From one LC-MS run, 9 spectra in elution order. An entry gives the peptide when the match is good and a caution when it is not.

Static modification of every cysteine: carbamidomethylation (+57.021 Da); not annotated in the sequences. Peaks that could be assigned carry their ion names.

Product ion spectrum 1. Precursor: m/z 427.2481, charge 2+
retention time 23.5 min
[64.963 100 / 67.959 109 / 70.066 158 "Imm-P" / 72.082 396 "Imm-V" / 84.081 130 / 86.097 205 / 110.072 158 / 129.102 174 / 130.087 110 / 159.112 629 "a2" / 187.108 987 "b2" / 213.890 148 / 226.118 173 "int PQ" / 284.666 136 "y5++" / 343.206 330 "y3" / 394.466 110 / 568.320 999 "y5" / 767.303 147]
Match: SVVPQPAR (90%)
Intensity explained: 73%
Order taken from the database: S1-V2, P4-Q5, P6-R8

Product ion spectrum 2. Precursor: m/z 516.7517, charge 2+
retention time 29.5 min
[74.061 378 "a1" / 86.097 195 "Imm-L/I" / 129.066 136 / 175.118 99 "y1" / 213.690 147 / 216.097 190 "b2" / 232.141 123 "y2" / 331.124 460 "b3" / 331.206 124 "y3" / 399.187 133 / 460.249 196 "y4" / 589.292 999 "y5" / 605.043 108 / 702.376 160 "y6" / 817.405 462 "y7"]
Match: TNDIEEVGR (99%)
Intensity explained: 87%
Order taken from the database: T1-N2

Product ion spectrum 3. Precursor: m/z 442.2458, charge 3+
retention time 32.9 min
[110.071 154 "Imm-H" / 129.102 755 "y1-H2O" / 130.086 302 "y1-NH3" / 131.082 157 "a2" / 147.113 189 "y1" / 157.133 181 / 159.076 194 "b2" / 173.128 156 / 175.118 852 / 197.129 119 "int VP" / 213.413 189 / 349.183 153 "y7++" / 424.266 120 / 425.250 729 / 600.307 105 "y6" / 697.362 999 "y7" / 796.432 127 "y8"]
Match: GTGVLTVPGSHTAK (90%)
Intensity explained: 59%
Order taken from the database: G1-T2, G3-T6, G9-A13

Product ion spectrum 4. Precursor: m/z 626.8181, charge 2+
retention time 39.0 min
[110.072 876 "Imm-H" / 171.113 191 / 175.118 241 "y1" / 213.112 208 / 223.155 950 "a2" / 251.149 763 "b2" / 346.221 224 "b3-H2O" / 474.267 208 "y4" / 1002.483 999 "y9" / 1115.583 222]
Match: HILQGDDIADR (90%)
Intensity explained: 87%
Order taken from the database: H1-I2, L3-D7, I8-D10

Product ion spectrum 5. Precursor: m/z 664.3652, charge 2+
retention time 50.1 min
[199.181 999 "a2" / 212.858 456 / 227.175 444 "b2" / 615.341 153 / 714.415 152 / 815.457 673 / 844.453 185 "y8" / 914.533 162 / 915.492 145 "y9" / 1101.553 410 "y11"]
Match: IIADAAAEGLQQK (90%)
Intensity explained: 58%
Order taken from the database: A3-D4, A6-K13

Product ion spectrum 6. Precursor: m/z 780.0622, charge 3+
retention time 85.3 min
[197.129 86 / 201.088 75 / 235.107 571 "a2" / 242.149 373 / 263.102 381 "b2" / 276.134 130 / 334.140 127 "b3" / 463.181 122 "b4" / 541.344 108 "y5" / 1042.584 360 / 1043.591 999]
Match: DFAELQPGSGHTTLVEDVAPVR (60%) or another sequence or form (40%)

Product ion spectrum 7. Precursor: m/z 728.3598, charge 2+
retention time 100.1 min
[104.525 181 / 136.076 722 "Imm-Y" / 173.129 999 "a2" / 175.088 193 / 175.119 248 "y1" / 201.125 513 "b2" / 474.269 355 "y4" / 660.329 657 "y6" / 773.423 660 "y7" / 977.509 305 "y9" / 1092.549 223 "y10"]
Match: SIYDGFLADGLER (99%)
Intensity explained: 93%
Order taken from the database: S1-I2, G5-F6, A8-D9, G10-E12

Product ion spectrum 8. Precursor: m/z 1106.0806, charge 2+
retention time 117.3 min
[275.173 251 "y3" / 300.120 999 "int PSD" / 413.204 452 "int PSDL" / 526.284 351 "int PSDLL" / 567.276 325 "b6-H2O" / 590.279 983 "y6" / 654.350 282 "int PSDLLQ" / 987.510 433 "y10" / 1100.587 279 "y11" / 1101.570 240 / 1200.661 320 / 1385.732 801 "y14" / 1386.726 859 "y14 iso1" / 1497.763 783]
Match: TAPSDLLQGEVLGNLIAEDGAK (60%) or another sequence or form (40%)

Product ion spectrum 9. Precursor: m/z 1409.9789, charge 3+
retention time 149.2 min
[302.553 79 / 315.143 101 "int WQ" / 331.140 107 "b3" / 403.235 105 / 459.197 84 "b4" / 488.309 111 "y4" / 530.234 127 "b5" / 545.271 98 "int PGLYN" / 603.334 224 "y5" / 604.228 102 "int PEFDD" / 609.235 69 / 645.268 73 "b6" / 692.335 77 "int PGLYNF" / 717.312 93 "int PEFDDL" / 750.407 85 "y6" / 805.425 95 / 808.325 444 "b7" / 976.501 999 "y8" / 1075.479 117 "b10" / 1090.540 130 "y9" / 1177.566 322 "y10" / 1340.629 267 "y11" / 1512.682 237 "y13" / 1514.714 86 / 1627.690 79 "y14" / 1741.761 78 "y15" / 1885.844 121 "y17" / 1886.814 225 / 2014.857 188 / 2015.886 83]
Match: SGWQADYPGLYNFLGPLYATGAGSNDGDYSNPEFDDLIK (90%)
Intensity explained: 81%
Order taken from the database: S1-W3, P8-L10, Y11-A22, G23-S24, G27-D28, P32-E33, D36-K39

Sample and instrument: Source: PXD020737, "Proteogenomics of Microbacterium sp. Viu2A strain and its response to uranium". The specimen is from Microbacterium sp. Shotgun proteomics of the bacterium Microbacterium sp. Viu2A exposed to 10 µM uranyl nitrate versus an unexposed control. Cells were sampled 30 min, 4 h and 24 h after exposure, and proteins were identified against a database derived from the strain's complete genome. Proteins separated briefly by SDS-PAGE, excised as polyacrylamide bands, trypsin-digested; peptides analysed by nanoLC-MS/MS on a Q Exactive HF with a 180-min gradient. Protease used: trypsin. Note that the instrument was Q Exactive HF.